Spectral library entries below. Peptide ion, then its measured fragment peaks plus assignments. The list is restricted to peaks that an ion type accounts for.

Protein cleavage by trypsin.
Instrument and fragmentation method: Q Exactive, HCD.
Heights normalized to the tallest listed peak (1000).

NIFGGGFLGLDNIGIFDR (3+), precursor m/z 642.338
[143.12,52] "LG-CO internal";[171.11,63] "LG internal";[175.12,187] "y1";[200.14,638] "a2";[228.14,246] "b2"
[229.12,43] "LD internal";[262.12,48] "FGG internal";[273.12,51] "y2-NH3";[286.14,45] "GLD internal";[319.14,74] "FGGG internal"
[375.20,77] "b3";[400.18,45] "GLDN internal";[404.23,44] "a4";[432.23,43] "b4";[437.22,226] "y3"
[529.24,51] "b6-NH3";[550.30,62] "y4";[607.32,1000] "y5";[665.35,39] "a7";[676.31,49] "b7-NH3"
[693.34,70] "b7";[720.41,146] "y6";[789.40,46] "b8-NH3";[806.42,47] "b8";[834.45,179] "y7"
[846.42,67] "b9-NH3";[863.45,51] "b9";[932.45,59] "y8-NH3";[949.48,241] "y8";[1062.56,59] "y9"
[1091.56,56] "b11";[1101.58,48] "y10-H2O";[1102.56,40] "y10-NH3";[1103.56,41] "y10-NH3+i";[1119.58,269] "y10"
[1232.67,67] "y11"
Posterior probability: 0.98